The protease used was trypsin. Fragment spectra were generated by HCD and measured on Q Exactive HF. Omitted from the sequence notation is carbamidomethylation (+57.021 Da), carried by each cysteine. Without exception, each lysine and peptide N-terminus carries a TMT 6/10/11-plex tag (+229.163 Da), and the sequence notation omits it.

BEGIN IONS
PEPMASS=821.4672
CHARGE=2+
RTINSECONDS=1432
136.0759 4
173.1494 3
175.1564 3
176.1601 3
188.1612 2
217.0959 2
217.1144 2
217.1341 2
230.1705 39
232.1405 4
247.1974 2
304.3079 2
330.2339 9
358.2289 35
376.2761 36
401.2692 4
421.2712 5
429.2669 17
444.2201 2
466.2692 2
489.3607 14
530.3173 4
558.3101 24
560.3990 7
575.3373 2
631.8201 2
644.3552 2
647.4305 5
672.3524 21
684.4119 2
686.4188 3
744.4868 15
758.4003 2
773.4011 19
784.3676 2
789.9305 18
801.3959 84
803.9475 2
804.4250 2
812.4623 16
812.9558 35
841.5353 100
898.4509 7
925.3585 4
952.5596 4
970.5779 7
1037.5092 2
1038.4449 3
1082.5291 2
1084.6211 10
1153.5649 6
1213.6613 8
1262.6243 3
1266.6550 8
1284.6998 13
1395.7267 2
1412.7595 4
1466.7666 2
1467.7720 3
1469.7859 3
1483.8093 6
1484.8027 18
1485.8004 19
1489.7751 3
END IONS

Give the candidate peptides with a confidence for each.
#1 QAENEPPSALK, probability 99%

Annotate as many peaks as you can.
[(376.2761, "y(1)"), (489.3607, "y(2)"), (560.3990, "y(3)"), (647.4305, "y(4)"), (744.4868, "y(5)"), (841.5353, "y(6)"), (421.2712, "y(6)(2+)"), (970.5779, "y(7)"), (1084.6211, "y(8)"), (1213.6613, "y(9)"), (1284.6998, "y(10)"), (358.2289, "b(1)"), (429.2669, "b(2)"), (558.3101, "b(3)"), (672.3524, "b(4)"), (801.3959, "b(5)"), (898.4509, "b(6)"), (1082.5291, "b(8)"), (1153.5649, "b(9)"), (1266.6550, "b(10)"), (952.5596, "y(7)-H2O"), (784.3676, "b(5)-NH3"), (330.2339, "a(1)"), (401.2692, "a(2)"), (530.3173, "a(3)"), (644.3552, "a(4)"), (773.4011, "a(5)"), (812.4623, "prec-H2O(2+)"), (812.9558, "prec-NH3(2+)"), (466.2692, "PPSAL internal"), (230.1705, "tag ion")]

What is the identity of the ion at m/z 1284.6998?
Assignment for m/z 1284.6998: y(10), i.e. the last 10 residues (AENEPPSALK), charge 1+.

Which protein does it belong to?
Secretogranin-2 (Scg2, P10362), residues 122 to 132; it is shared, with other genes numbering 1.

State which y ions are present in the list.
y1, y2, y3, y4, y5, y6, y7, y8, y9 and y10.

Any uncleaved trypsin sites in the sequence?
None were missed.